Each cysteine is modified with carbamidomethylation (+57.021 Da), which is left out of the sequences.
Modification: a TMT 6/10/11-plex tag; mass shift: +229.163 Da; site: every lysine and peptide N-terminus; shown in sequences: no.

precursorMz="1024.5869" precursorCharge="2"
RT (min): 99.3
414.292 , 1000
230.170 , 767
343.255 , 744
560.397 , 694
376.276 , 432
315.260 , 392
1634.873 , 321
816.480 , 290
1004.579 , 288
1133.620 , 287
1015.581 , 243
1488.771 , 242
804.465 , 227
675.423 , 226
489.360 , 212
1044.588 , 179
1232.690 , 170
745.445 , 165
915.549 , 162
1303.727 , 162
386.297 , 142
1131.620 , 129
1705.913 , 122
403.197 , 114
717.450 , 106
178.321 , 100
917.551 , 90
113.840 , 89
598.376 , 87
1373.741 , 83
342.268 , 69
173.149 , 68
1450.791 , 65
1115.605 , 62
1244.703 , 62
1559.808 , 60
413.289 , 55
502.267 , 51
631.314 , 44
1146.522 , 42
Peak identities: 376.276 is y1, 489.360 is y2, 560.397 is y3, 675.423 is y4, 804.465 is y5, 917.551 is y6, 1004.579 is y7, 1133.620 is y8, 1232.690 is y9, 1303.727 is y10, 1450.791 is y11, 1634.873 is y13, 1705.913 is y14, 343.255 is b1, 414.292 is b2, 598.376 is b4, 745.445 is b5, 816.480 is b6, 915.549 is b7, 1044.588 is b8, 1131.620 is b9, 1244.703 is b10, 1373.741 is b11, 1488.771 is b12, 1559.808 is b13, 1115.605 is y8-H2O, 315.260 is a1, 386.297 is a2, 717.450 is a5, 1015.581 is precursor-H2O++, 403.197 is int APSF, 502.267 is int PSFAV, 230.170 is intact tag
Candidate sequences: {"IAPSFAVESIEDALK": "high"}
Theoretical neutral mass: 2047.1607 Da
Explained intensity: 95%
Bond coverage: 13 of 14
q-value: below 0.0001
Source protein: Carbamoyl-phosphate synthase [ammonia], mitochondrial (CPS1, P31327)
Protein's organism: Homo sapiens
Precursor neutral mass: 2047.159 Da
Order not shown by the fragments: P3-S4

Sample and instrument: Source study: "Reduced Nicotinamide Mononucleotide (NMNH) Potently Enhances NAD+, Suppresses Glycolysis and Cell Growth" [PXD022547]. Source organism: Homo sapiens. The sample: material: cultured cells. Proteins were proteolysed with trypsin. Instrument: Orbitrap Fusion Lumos (fragmentation by HCD).